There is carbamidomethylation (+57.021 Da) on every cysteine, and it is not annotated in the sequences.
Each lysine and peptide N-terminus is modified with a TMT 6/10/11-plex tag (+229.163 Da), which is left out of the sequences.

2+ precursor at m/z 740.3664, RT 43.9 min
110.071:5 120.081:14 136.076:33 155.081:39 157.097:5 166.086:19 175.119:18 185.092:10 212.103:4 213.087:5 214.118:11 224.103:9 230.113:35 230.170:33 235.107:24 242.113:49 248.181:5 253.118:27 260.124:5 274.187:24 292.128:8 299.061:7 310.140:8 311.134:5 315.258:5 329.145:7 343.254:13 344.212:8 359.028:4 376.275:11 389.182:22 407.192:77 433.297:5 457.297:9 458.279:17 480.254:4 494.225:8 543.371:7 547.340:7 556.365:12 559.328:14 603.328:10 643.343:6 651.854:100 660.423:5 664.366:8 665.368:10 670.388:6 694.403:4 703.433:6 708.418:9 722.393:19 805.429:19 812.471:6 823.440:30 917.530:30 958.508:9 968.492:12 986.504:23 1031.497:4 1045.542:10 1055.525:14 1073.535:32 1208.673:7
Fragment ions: y1 = 166.086, y2 = 253.118, y3 = 310.140, y4 = 407.192, y5 = 494.225, b1 = 343.254, b2 = 458.279, b3 = 559.328, b4 = 722.393, b5 = 823.440, b6 = 986.504, b7 = 1073.535, y2-H2O = 235.107, y3-H2O = 292.128, y4-H2O = 389.182, b5-H2O = 805.429, b6-H2O = 968.492, b7-H2O = 1055.525, a1 = 315.258, a6 = 958.508, a7 = 1045.542, internal PG = 155.081, internal SP-CO = 157.097, internal SP = 185.092, internal SPG-H2O = 224.103, internal SPG = 242.113, internal SPGS = 329.145, F immonium = 120.081, Y immonium = 136.076, tag ion = 230.170
Top hit: IDTYTYSPGSF
Confidence in the match: secure, 99%
Alternative assignments: none in contention
Monoisotopic mass: 1478.7132 Da; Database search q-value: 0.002; Observed mass: 1478.718 Da; Specificity: one end was not made by the enzyme

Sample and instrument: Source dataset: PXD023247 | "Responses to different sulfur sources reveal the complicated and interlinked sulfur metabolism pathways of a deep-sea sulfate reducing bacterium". The sample was taken from Oceanidesulfovibrio marinus. Sample details: run type: fraction series; strain: CS1; material: cells. Protease for the digest: trypsin. MS2 spectra: HCD, acquired on Q Exactive Plus.